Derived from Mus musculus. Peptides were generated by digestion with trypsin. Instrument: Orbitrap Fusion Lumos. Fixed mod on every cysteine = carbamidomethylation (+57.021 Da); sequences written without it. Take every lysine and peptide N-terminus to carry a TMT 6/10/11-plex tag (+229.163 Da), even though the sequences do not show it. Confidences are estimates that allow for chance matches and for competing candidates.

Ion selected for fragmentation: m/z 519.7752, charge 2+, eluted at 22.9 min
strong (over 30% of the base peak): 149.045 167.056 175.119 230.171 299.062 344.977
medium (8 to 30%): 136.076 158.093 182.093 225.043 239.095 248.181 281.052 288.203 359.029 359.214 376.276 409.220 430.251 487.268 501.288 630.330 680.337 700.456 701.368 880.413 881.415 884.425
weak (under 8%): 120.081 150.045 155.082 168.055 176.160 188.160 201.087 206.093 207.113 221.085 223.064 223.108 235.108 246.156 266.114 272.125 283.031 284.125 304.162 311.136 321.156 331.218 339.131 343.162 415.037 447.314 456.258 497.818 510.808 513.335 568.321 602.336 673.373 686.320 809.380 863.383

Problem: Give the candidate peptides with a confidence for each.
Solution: EAAEAYR
Probability: 99%

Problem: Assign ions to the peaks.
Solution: 175.119 y1+; 409.220 y3+; 680.337 y6+; 359.214 b1+; 430.251 b2+; 501.288 b3+; 630.330 b4+; 701.368 b5+; 158.093 y1-NH3+; 321.156 y2-NH3+; 331.218 a1+; 602.336 a4+; 673.373 a5+; 272.125 int(AAE); 343.162 int(AAEA); 136.076 immonium Y; 230.171 intact tag